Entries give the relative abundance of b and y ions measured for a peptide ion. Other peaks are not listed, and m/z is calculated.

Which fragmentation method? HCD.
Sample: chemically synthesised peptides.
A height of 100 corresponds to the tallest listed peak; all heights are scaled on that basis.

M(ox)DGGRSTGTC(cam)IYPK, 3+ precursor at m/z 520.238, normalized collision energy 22
  147.113,3% [y1]
  244.166,25% [y2]
  263.070,18% [b2]
  340.675,3% [y5++]
  361.150,4% [b7++]
  391.199,3% [y6++]
  407.229,8% [y3]
  440.185,3% [b9++]
  591.800,3% [y10++]
  620.311,11% [y11++]
  648.822,100% [y12++]
  658.274,8% [b12++]
  680.344,18% [y5]
  706.335,52% [y13++]
  781.391,4% [y6]
  838.413,8% [y7]

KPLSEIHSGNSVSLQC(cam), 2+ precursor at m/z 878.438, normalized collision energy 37
  179.048,100% [y1]
  226.155,33% [b2]
  307.107,64% [y2]
  339.239,29% [b3]
  420.191,8% [y3]
  426.271,11% [b4]
  446.748,11% [b8++]
  475.259,8% [b9++]
  507.223,4% [y4]
  532.280,52% [b10++]
  555.314,25% [b5]
  575.796,76% [b11++]
  625.330,12% [b12++]
  668.398,45% [b6]
  668.846,35% [b13++]
  805.457,51% [b7]
  892.489,14% [b8]
  949.510,5% [b9]
  1063.553,19% [b10]
  1088.479,5% [y10]
  1150.585,23% [b11]
  1249.654,17% [b12]
  1336.686,16% [b13]
  1449.770,12% [b14]

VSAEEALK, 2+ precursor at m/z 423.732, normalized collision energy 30
  147.113,92% [y1]
  187.108,29% [b2]
  258.145,6% [b3]
  260.197,17% [y2]
  331.234,9% [y3]
  460.277,7% [y4]
  589.319,9% [y5]
  660.356,45% [y6]
  747.388,100% [y7]

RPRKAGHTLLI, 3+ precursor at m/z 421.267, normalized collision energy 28
  132.102,23% [y1]
  245.186,20% [y2]
  402.241,10% [b7++]
  452.765,23% [b8++]
  509.307,100% [b9++]
  565.849,37% [b10++]

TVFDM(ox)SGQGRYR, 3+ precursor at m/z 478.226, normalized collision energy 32
  175.119,16% [y1]
  201.123,24% [b2]
  338.182,3% [y2]
  368.696,2% [y6++]
  412.212,12% [y7++]
  485.730,32% [y8++]
  543.243,28% [y9++]
  616.777,100% [y10++]
  666.312,5% [y11++]

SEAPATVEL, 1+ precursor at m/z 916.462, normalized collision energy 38
  132.102,5% [y1]
  217.082,100% [b2]
  261.145,8% [y2]
  288.119,63% [b3]
  385.172,24% [b4]
  456.209,6% [b5]
  557.257,8% [b6]
  629.350,11% [y6]

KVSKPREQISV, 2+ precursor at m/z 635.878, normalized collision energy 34
  118.086,3% [y1]
  205.118,19% [y2]
  228.171,15% [b2]
  315.203,7% [b3]
  318.202,1% [y3]
  413.251,2% [b7++]
  443.298,11% [b4]
  477.280,16% [b8++]
  478.780,2% [y8++]
  522.296,11% [y9++]
  533.822,21% [b9++]
  571.830,9% [y10++]
  577.338,20% [b10++]
  696.452,1% [b6]
  731.405,2% [y6]
  828.457,72% [y7]
  953.553,7% [b8]
  956.552,12% [y8]
  1043.584,100% [y9]
  1066.637,5% [b9]
  1142.653,28% [y10]
  1153.669,2% [b10]

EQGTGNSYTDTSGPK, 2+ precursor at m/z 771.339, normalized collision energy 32
  147.113,2% [y1]
  244.166,16% [y2]
  258.108,34% [b2]
  301.187,29% [y3]
  315.130,10% [b3]
  388.219,28% [y4]
  416.178,3% [b4]
  473.199,2% [b5]
  489.267,46% [y5]
  587.242,2% [b6]
  604.294,40% [y6]
  614.278,2% [y12++]
  642.789,5% [y13++]
  705.341,99% [y7]
  706.818,3% [y14++]
  868.405,81% [y8]
  955.437,99% [y9]
  1069.480,47% [y10]
  1126.501,96% [y11]
  1227.549,26% [y12]
  1284.570,100% [y13]
  1395.566,1% [b14]

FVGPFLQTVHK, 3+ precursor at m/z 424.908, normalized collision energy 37
  147.113,27% [y1]
  247.144,15% [b2]
  284.172,100% [y2]
  304.166,9% [b3]
  383.240,19% [y3]
  401.218,4% [b4]
  484.288,24% [y4]
  485.279,11% [y8++]
  513.790,1% [y9++]
  548.287,5% [b5]
  612.346,21% [y5]
  725.430,34% [y6]
  872.499,24% [y7]

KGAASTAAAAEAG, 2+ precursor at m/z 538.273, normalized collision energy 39
  147.076,60% [y2]
  257.161,5% [b3]
  276.119,3% [y3]
  294.161,6% [b7++]
  328.198,13% [b4]
  329.680,24% [b8++]
  365.198,20% [b9++]
  400.717,3% [b10++]
  415.230,5% [b5]
  465.238,1% [b11++]
  489.230,1% [y6]
  516.278,6% [b6]
  587.315,37% [b7]
  658.352,85% [b8]
  729.389,100% [b9]
  800.426,62% [b10]
  929.469,17% [b11]